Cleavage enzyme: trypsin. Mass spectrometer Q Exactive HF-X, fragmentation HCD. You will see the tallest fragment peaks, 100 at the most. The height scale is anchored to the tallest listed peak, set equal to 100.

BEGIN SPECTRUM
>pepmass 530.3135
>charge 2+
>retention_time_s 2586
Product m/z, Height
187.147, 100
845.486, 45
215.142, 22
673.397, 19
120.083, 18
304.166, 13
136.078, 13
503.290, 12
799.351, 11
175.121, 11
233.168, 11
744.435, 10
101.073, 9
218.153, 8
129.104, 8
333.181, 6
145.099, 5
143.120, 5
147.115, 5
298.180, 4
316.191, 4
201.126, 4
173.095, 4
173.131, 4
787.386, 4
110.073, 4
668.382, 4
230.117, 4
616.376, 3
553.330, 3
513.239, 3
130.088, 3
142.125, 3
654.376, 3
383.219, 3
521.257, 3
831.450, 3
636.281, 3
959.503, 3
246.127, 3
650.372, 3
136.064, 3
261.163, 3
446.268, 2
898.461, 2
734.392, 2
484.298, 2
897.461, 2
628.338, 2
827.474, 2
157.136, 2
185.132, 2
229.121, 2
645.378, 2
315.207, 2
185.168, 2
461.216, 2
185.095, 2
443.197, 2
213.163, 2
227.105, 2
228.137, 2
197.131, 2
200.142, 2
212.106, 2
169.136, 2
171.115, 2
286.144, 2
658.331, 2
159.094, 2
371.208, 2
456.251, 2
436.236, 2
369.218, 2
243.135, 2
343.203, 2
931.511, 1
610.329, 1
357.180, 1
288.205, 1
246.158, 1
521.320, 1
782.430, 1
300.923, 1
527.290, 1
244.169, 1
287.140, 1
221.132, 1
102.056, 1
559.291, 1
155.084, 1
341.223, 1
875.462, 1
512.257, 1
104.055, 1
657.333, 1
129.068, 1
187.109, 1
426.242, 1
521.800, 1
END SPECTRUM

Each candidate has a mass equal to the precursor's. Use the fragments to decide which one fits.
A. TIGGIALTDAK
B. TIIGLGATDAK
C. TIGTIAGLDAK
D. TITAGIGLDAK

Answer: D
Series b and y, matched ions: 5 for A, 5 for B, 7 for C and 11 for D.

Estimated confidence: 99%
Annotated peaks:
101.07 int(AG-CO)
129.07 int(AG)
129.10 y1-H2O
130.09 y1-NH3
143.12 int(GI-CO)
145.10 int(TA-CO)
147.12 y1
155.08 int(TA-H2O)
171.12 int(GI)
173.10 int(TA)
187.15 a2
197.13 b2-H2O
200.14 y2-H2O
201.13 y2-NH3
212.11 int(TAG-H2O)
215.14 b2
218.15 y2
228.14 int(GIG)
229.12 int(LD)
230.12 int(TAG)
286.14 int(GLD)
298.18 b3-H2O
316.19 b3
333.18 y3
341.22 int(GIGL)
343.20 int(ITAG)
357.18 int(GLDA)
369.22 b4-H2O
426.24 b5-H2O
446.27 y4
503.29 y5
521.80 parent-NH3²⁺
616.38 y6
673.40 y7
744.44 y8
827.47 y9-H2O
845.49 y9